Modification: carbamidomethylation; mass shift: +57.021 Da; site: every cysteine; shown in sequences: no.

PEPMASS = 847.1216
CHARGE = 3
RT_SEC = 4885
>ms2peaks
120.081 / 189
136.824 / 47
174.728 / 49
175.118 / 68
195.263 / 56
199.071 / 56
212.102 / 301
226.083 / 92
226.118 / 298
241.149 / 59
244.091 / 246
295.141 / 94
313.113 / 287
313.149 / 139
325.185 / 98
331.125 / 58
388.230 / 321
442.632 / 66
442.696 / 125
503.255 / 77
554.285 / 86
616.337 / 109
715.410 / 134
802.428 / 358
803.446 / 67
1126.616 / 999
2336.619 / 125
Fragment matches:
- 175.118: y1
- 388.230: y3
- 503.255: y4
- 616.337: y5
- 715.410: y6
- 802.428: y7
- 1126.616: y10
- 244.091: b2
- 331.125: b3
- 226.083: b2-H2O
- 313.113: b3-H2O
- 212.102: PN internal
- 226.118: PQ internal
- 295.141: PQS-H2O internal
- 313.149: PQS internal
- 325.185: VPQ internal
- 120.081: F immonium
Best hit: NESIGFVPQSLGALPNLSVLDNVR, very likely, 90%
Theoretical neutral mass: 2538.3442 Da
Precursor mass error: -0.5 ppm
Matched intensity: 84%
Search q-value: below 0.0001
Precursor neutral mass: 2538.343 Da

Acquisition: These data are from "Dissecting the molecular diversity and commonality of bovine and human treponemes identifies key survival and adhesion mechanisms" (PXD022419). Sample details: material: cell pellet. The peptides result from digestion with trypsin. The instrument was Q Exactive.